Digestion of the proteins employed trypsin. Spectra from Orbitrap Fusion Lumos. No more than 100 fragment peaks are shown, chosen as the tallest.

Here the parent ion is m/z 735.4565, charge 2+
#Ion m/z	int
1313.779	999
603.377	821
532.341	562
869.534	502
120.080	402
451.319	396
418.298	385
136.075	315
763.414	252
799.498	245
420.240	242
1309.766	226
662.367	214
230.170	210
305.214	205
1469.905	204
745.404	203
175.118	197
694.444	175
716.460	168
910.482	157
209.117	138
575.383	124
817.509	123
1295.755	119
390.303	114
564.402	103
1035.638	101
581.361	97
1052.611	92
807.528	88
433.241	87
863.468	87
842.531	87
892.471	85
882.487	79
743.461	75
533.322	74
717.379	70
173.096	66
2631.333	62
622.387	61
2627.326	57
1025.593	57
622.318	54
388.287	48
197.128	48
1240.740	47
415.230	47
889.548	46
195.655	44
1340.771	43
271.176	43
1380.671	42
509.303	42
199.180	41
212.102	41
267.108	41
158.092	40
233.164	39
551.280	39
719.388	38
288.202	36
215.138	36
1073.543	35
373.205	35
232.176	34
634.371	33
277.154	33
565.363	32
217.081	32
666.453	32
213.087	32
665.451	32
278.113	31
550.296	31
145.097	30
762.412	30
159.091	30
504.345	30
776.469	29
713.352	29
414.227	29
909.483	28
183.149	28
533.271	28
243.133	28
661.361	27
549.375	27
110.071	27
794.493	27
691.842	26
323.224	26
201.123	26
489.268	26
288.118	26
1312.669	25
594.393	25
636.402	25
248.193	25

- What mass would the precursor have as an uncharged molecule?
  That works out to 1468.898 Da: (m/z − 1.00728) × 2.

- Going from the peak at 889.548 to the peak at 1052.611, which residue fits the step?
  The gap comes to 163.063. The residue that fits is tyrosine (Y), residue mass 163.063.

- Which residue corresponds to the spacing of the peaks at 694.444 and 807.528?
  Gap of 113.084 observed, consistent with residue mass 113.084 for leucine or isoleucine (L/I).

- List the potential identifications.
    (+304.21)-LYLILDFLR - 99%

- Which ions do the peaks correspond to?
  120.08 [F immonium], 136.08 [Y immonium], 158.09 [y1-NH3], 175.12 [y1], 271.18 [y2-NH3], 288.20 [y2], 305.21 [tag ion], 390.30 [a1], 418.30 [b1], 489.27 [int ILDF], 533.27 [y4-NH3], 550.30 [y4], 581.36 [b2], 666.45 [a3], 694.44 [b3], 776.47 [y6], 807.53 [b4], 889.55 [y7], 1035.64 [b6], 1052.61 [y8], 1469.91 [p]

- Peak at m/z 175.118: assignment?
  The ion observed at m/z 175.118 is y1. It represents the last residue (R), charge 1+.